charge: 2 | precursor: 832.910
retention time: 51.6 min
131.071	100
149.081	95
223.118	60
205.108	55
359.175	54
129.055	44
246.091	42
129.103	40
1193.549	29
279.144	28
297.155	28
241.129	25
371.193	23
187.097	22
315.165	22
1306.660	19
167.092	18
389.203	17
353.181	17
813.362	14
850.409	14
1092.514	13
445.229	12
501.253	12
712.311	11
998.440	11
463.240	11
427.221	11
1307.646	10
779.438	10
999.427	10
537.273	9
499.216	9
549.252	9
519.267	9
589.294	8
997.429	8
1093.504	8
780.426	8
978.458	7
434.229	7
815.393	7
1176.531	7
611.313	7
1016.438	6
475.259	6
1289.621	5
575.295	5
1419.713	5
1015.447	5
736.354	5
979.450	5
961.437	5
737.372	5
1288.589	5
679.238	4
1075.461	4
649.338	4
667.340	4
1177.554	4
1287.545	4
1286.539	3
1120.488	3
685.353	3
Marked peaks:
475.259,y5
589.294,y6 +N
736.354,y7 +F
850.409,y8 +N
978.458,y9 +Q
1092.514,y10 +N
1193.549,y11 +T
1306.660,y12 +L
1419.713,y13 +L
246.091,b2 +NM
359.175,b3 +L
815.393,b7
129.103,y1-H2O
961.437,y9-NH3
1075.461,y10-NH3
1176.531,y11-NH3
1289.621,y12-NH3
Ranked matches: {"NMLLTNQNFNEAGAK": 0.99}
Molecular formula: C70H113N21O24S | Calculated monoisotopic mass: 1663.7988 Da | Explained intensity: 25% | Backbone bonds with an ion: 9 of 14 | Protein match: V-type proton ATPase subunit a, putative (PF3D7_0806800, Q8IAQ8)

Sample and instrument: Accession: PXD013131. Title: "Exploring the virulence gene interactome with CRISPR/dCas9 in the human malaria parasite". Biological source: Plasmodium falciparum 3D7. Conditions of this sample: strain: 3D7. The digestion used trypsin. Recorded with HCD fragmentation (instrument: Q Exactive HF-X).